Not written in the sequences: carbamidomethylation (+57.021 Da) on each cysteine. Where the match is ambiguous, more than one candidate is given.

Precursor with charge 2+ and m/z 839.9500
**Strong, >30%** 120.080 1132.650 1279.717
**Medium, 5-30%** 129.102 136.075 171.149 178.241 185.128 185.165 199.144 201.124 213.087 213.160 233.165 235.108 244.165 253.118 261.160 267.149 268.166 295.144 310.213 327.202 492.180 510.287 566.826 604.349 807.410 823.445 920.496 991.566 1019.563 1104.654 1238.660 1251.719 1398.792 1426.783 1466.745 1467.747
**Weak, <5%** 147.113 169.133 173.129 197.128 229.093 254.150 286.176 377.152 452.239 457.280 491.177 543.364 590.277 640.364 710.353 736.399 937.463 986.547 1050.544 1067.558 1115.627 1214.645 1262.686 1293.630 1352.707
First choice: IVNNPERPVLFFFS (prob. 0.99)
Molecular formula: C81H119N19O20 | Error: -1.4 ppm | Matched intensity: 77% | Backbone bonds with an ion: 9 of 13 | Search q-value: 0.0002 | Neutral mass: 1677.885 Da | Order not shown by the fragments: I1-V2, P5-R7, F13-S14
Peak assignments:
immonium F: 120.080
PV-CO internal: 169.133
a2: 185.165
PV internal: 197.128
b2: 213.160
NN internal: 229.093
LF-CO internal: 233.165
y2-H2O: 235.108
y2: 253.118
LF internal: 261.160
FF-CO internal: 267.149
FF internal: 295.144
PVL internal: 310.213
b3: 327.202
b8-NH3²⁺: 452.239
PVLF internal: 457.280
b9²⁺: 510.287
b10²⁺: 566.826
PVLFF internal: 604.349
b11²⁺: 640.364
b7: 823.445
b8: 920.496
a9: 991.566
b9: 1019.563
a10: 1104.654
b10-NH3: 1115.627
b10: 1132.650
y10: 1238.660
a11: 1251.719
b11-NH3: 1262.686
b11: 1279.717
y11: 1352.707
a12: 1398.792
b12: 1426.783
y12: 1466.745
y12 13C: 1467.747

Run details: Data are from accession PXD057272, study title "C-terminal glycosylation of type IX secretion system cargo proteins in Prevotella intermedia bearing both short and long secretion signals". The sample comes from Prevotella intermedia ATCC 25611 = DSM 20706. Sample details: strain: ATCC 25611; medium: brain-heart infusion and tryptic soy broth with hemin, vitamin K and cysteine; time: 24 h growth. The digesting enzyme was trypsin. Note that the instrument was Orbitrap Fusion Lumos.